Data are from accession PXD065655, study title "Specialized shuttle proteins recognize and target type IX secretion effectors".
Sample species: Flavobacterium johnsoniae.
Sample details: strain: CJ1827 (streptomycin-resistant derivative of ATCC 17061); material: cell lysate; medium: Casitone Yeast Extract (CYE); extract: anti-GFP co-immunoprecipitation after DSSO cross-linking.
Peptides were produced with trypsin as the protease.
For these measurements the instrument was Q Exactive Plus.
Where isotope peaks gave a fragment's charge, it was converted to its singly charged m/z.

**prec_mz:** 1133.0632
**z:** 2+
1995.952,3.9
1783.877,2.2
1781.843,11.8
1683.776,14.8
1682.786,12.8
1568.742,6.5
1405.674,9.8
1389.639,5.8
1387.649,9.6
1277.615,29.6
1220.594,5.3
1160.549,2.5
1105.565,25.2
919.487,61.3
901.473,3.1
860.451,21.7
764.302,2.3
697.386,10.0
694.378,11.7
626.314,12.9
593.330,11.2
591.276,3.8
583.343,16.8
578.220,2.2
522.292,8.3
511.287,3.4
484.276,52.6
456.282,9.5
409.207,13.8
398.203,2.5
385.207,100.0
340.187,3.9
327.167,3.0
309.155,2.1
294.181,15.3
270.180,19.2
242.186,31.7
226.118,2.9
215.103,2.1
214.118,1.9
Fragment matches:
- 294.181: y2+
- 409.207: y3+
- 522.292: y4+
- 593.330: y5+
- 694.378: y6+
- 919.487: y8+
- 1105.565: y9+
- 1220.594: y10+
- 1277.615: y11+
- 1405.674: y12+
- 1568.742: y13+
- 1682.786: y14+
- 1781.843: y15+
- 1995.952: y17+
- 270.180: b2+
- 385.207: b3+
- 484.276: b4+
- 583.343: b5+
- 697.386: b6+
- 860.451: b7+
- 1160.549: b10+
- 901.473: y8-H2O+
- 242.186: a2+
- 456.282: a4+
- 214.118: internal VN
- 215.103: internal DV
- 226.118: internal PQ
- 309.155: internal PQT-H2O
- 327.167: internal PQT
- 398.203: internal PQTA
- 511.287: internal PQTAI
- 626.314: internal PQTAID
- 1683.776: y14+ iso1
Putative peptide: (+57.02)-VLDVVNYQGDWPQTAIDFK
Reliability: favoured
Measured neutral mass: 2264.112 Da